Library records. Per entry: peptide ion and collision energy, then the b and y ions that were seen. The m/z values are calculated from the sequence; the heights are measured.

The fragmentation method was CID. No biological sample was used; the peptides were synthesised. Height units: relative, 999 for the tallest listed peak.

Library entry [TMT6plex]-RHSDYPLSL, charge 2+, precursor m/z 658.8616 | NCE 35
(219.13 20) <y2>,
(332.22 10) <y3>,
(363.20 509) <b4^2+>,
(386.27 70) <b1>,
(429.27 140) <y4>,
(444.73 160) <b5^2+>,
(493.26 450) <b6^2+>,
(523.33 30) <b2>,
(549.80 719) <b7^2+>,
(592.33 629) <y5>,
(593.31 430) <b8^2+>,
(610.36 30) <b3>,
(707.36 60) <y6>,
(725.39 999) <b4>,
(888.45 280) <b5>,
(931.45 40) <y8>,
(1098.59 50) <b7>

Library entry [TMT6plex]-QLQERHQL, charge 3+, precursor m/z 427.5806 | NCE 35
(132.10 10) <y1>,
(260.16 51) <y2>,
(277.16 61) <y4^2+>,
(341.69 153) <y5^2+>,
(358.23 92) <b1>,
(397.22 31) <y3>,
(405.71 61) <y6^2+>,
(442.76 306) <b5^2+>,
(471.31 82) <b2>,
(511.29 999) <b6^2+>,
(553.32 51) <y4>,
(575.32 530) <b7^2+>,
(599.37 20) <b3>,
(682.36 51) <y5>,
(728.41 82) <b4>,
(884.52 20) <b5>

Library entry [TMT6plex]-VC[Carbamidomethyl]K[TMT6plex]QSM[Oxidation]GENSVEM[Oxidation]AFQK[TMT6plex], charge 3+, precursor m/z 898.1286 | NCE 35
(376.28 500) <y1>,
(487.80 250) <b4^2+>,
(504.33 250) <y2>,
(651.40 500) <y3>,
(697.86 250) <b8^2+>,
(722.44 500) <y4>,
(754.88 500) <b9^2+>,
(798.40 500) <b10^2+>,
(816.38 500) <y12^2+>,
(847.93 999) <b11^2+>,
(869.48 999) <y5>,
(912.46 500) <b12^2+>,
(985.97 250) <b13^2+>,
(998.52 500) <y6>,
(1021.49 500) <b14^2+>,
(1095.03 500) <b15^2+>,
(1159.05 500) <b16^2+>

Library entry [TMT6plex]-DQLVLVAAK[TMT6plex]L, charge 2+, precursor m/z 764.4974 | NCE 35
(345.20 430) <b1>,
(471.83 20) <y7^2+>,
(473.26 290) <b2>,
(489.36 220) <y2>,
(528.37 20) <y8^2+>,
(560.40 340) <y3>,
(586.34 519) <b3>,
(631.43 669) <y4>,
(685.41 999) <b4>,
(698.95 889) <b9^2+>,
(730.50 529) <y5>,
(798.49 639) <b5>,
(843.59 699) <y6>,
(897.56 500) <b6>,
(942.65 410) <y7>,
(968.60 300) <b7>,
(1039.63 160) <b8>,
(1055.74 170) <y8>,
(1183.80 400) <y9>

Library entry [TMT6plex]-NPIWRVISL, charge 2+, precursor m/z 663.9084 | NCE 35
(219.13 20) <y2>,
(344.21 480) <b1>,
(441.27 40) <b2>,
(448.77 340) <b5^2+>,
(498.30 210) <b6^2+>,
(554.35 659) <b3>,
(587.39 60) <y5>,
(598.36 290) <b8^2+>,
(740.43 90) <b4>,
(773.47 90) <y6>,
(886.55 30) <y7>,
(896.53 20) <b5>,
(983.60 999) <y8>,
(995.60 10) <b6>,
(1108.68 30) <b7>

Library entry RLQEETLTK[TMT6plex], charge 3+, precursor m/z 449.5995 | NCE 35
(239.17 89) <y2^2+>,
(270.19 13) <b2>,
(295.71 89) <y3^2+>,
(328.67 51) <b5^2+>,
(346.23 25) <y4^2+>,
(376.28 493) <y1>,
(379.20 152) <b6^2+>,
(398.25 63) <b3>,
(410.75 51) <y5^2+>,
(435.74 519) <b7^2+>,
(475.27 13) <y6^2+>,
(477.32 999) <y2>,
(486.26 746) <b8^2+>,
(527.29 51) <b4>,
(539.30 13) <y7^2+>,
(590.41 38) <y3>,
(595.85 38) <y8^2+>,
(656.34 164) <b5>,
(757.38 202) <b6>,
(870.47 76) <b7>

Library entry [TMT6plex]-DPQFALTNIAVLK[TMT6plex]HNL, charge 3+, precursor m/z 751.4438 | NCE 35
(345.20 120) <b1>,
(370.73 40) <y4^2+>,
(383.20 150) <y3>,
(427.28 60) <y5^2+>,
(476.81 80) <y6^2+>,
(512.33 90) <y7^2+>,
(568.87 70) <y8^2+>,
(570.31 170) <b3>,
(625.89 30) <y9^2+>,
(676.42 80) <y10^2+>,
(717.38 130) <b4>,
(732.96 100) <y11^2+>,
(740.46 230) <y4>,
(788.41 230) <b5>,
(842.01 20) <y13^2+>,
(853.55 280) <y5>,
(901.50 170) <b6>,
(935.56 999) <b13^2+>,
(952.61 200) <y6>,
(954.57 250) <y15^2+>,
(1002.55 60) <b7>,
(1004.09 80) <b14^2+>,
(1023.65 290) <y7>,
(1116.59 150) <b8>,
(1136.74 40) <y8>,
(1229.67 40) <b9>,
(1250.78 40) <y9>,
(1300.71 30) <b10>,
(1351.83 20) <y10>,
(1399.78 20) <b11>

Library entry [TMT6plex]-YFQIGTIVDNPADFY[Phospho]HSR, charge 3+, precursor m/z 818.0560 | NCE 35
(262.15 50) <y2>,
(393.23 40) <b1>,
(395.16 130) <y5^2+>,
(399.21 120) <y3>,
(452.67 130) <y6^2+>,
(488.19 110) <y7^2+>,
(536.72 989) <y8^2+>,
(540.30 140) <b2>,
(593.74 999) <y9^2+>,
(642.24 340) <y4>,
(651.25 260) <y10^2+>,
(668.36 410) <b3>,
(700.79 320) <y11^2+>,
(757.33 220) <y12^2+>,
(781.44 669) <b4>,
(789.31 559) <y5>,
(807.85 100) <y13^2+>,
(836.36 90) <y14^2+>,
(838.47 180) <b5>,
(892.90 50) <y15^2+>,
(904.33 519) <y6>,
(939.51 480) <b6>,
(975.37 260) <y7>,
(1030.47 50) <y17^2+>,
(1052.60 380) <b7>,
(1072.42 669) <y8>,
(1096.01 70) <b16^2+>,
(1139.52 100) <b17^2+>,
(1151.67 270) <b8>,
(1186.47 200) <y9>,
(1266.69 490) <b9>,
(1301.49 300) <y10>,
(1380.74 320) <b10>,
(1400.56 130) <y11>,
(1477.79 60) <b11>,
(1513.65 10) <y12>,
(1663.85 50) <b13>